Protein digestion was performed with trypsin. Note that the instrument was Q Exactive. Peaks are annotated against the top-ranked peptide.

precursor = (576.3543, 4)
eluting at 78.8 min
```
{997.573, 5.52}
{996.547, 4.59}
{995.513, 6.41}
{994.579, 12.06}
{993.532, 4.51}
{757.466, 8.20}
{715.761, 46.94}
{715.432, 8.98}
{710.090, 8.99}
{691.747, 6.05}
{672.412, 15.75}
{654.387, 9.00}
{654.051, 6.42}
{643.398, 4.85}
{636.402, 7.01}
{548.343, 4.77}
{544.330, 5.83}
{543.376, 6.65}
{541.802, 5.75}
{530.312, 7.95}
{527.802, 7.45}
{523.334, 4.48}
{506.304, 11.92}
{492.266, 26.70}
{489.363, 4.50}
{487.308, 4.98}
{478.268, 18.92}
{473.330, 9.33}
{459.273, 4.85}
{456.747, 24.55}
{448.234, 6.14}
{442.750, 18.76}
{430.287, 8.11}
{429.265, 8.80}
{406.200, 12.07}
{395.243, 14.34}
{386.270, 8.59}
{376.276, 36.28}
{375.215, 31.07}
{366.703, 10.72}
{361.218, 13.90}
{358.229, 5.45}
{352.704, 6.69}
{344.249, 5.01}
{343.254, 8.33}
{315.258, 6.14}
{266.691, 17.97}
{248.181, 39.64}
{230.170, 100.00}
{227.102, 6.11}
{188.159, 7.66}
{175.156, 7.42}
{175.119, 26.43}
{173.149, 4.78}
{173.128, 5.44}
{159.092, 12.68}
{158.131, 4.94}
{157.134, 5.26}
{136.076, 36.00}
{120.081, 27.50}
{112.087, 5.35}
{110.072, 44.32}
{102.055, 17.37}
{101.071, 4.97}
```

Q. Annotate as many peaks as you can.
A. y1 +R 175.119 | y2²⁺ +K[+229.1629] 266.691 | y4²⁺ +QE 395.243 | y9³⁺ 544.330 | y12³⁺ +SLE 654.051 | b1 +[+229.1629]-L 343.254 | b2 +S 430.287 | b4 +LE 672.412 | b7²⁺ +IEK[+229.1629] 636.402 | b9²⁺ +LE 757.466 | a1 315.258 | Q immonium 101.071 | E immonium 102.055 | R-NH3 immonium 112.087 | intact tag 230.170 | y12³⁺ 13C 654.387

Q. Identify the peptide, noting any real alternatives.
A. {"[+229.1629]-LSLEIEK[+229.1629]LEQEK[+229.1629]R": "secure, 99%"}

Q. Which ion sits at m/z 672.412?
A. For m/z 672.412, the assignment is b4: the first 4 residues (LSLE), charge 1+.

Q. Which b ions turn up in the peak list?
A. b1, b2, b4, b7 and b9.

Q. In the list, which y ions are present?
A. y1, y2, y4, y9 and y12.

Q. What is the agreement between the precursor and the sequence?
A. The calculated value is m/z 576.3542, and the resulting error is +0.2 ppm.